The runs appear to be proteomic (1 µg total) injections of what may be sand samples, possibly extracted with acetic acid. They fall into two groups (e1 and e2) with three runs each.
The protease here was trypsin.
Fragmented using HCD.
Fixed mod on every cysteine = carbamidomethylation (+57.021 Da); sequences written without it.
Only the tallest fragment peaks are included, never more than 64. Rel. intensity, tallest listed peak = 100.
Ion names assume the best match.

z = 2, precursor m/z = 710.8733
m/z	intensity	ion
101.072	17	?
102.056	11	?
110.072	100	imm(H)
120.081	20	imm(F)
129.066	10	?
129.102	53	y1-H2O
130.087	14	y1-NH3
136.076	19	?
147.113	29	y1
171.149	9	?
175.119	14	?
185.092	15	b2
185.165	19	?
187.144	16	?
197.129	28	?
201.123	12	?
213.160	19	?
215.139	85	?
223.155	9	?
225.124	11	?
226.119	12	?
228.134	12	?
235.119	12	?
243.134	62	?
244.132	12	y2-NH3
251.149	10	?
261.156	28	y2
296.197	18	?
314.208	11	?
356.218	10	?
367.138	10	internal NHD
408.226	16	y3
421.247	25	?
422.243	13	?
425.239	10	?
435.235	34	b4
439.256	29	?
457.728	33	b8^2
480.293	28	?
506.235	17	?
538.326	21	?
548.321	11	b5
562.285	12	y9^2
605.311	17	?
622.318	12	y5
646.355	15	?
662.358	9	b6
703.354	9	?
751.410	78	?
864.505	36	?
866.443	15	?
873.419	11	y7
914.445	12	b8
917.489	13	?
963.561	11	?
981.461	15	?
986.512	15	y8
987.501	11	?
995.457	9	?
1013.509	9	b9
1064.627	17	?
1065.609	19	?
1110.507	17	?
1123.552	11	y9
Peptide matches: {"[+42.0106]-AAIHINHDVFNK": "99%"}
Calculated mass: 1419.7259 Da; Explained intensity: 35%; Backbone bonds with an ion: 10 of 11; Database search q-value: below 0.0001; Residues the ladder does not order: A1-A2
Probable co-eluting peptide: EIITVLPSSPHVK, charge 2, m/z 710.41; its peaks: 243.134 b2, 356.218 b3, 480.293 y4, 751.410 y7, 963.561 y9